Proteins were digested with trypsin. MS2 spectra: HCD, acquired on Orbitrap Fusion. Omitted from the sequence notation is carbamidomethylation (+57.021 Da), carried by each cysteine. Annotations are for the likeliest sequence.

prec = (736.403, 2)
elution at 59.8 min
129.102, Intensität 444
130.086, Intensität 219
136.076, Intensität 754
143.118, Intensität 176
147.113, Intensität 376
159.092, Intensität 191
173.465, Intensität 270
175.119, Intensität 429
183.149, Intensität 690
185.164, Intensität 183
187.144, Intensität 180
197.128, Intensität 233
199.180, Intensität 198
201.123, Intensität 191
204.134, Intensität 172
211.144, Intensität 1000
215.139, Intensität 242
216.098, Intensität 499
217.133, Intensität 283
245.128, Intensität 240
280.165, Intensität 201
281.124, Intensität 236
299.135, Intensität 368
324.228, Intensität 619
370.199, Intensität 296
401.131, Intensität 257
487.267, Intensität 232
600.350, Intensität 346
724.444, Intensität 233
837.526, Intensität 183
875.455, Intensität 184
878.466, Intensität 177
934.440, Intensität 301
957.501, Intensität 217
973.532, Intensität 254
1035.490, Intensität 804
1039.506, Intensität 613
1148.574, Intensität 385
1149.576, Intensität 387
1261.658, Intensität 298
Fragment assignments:
129.102  y1-H2O
130.086  y1-NH3
147.113  y1
159.092  W immonium
183.149  a2
211.144  b2
324.228  b3
600.350  y5
934.440  y8
1035.490  y9
1148.574  y10
1149.576  y10 isotope
1261.658  y11
Best match: LPLITSCSPGWIK (almost certain, 99%)
Modified residues: only the fixed ones
Formula: C68H110N16O18S
Intensity explained: 45%
Cleavages seen: 6 of 12
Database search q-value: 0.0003
Stretches of unproven order: L1-P2, S6-S8, P9-I12